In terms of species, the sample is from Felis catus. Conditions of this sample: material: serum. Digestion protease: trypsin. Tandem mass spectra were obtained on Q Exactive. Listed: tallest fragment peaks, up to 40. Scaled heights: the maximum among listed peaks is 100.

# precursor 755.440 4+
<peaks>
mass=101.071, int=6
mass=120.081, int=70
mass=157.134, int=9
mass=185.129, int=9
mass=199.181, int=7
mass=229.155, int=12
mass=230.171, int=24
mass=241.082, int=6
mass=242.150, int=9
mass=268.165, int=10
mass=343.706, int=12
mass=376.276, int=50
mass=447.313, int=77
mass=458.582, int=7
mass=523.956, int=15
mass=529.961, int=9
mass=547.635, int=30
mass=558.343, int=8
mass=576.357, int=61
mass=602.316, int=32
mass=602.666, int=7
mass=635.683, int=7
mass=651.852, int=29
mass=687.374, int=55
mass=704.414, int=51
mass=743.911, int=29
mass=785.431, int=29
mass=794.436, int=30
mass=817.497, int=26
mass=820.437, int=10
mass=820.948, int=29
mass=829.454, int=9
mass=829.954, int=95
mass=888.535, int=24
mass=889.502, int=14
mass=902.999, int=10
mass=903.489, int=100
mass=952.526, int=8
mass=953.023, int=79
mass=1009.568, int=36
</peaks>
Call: [+229.1629]-ENEEK[+229.1629]DVALTAFVLIALQEAK[+229.1629]
Confidence in the match: near certain, 99%
Not ruled out: none in contention
Modifications: a TMT 6/10/11-plex tag on the N-terminus, a TMT 6/10/11-plex tag on K5 and a TMT 6/10/11-plex tag on K21
Molecular formula: C128[13C]12H231N28[15N]3O41
Theoretical neutral mass: 3017.7257 Da
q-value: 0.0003
Protein: Complement C3 (C3, A0ABI8ASK7)
Residues: 1136-1156
Neutral mass: 3017.731 Da
What each peak is: Imm-Q at 101.07 | Imm-F at 120.08 | internal-AL-CO at 157.13 | internal-AL at 185.13 | intact tag at 230.17 | internal-LQ at 242.15 | y4-H2O++ at 343.71 | y1+ at 376.28 | y2+ at 447.31 | y3-H2O+ at 558.34 | y3+ at 576.36 | b6++ at 602.32 | b7++ at 651.85 | b8++ at 687.37 | y4+ at 704.41 | b9++ at 743.91 | b10-H2O++ at 785.43 | b10++ at 794.44 | y5+ at 817.50 | b11-H2O++ at 820.95 | b11++ at 829.95 | y6+ at 888.54 | b12++ at 903.49 | b13++ at 953.02 | b14++ at 1009.57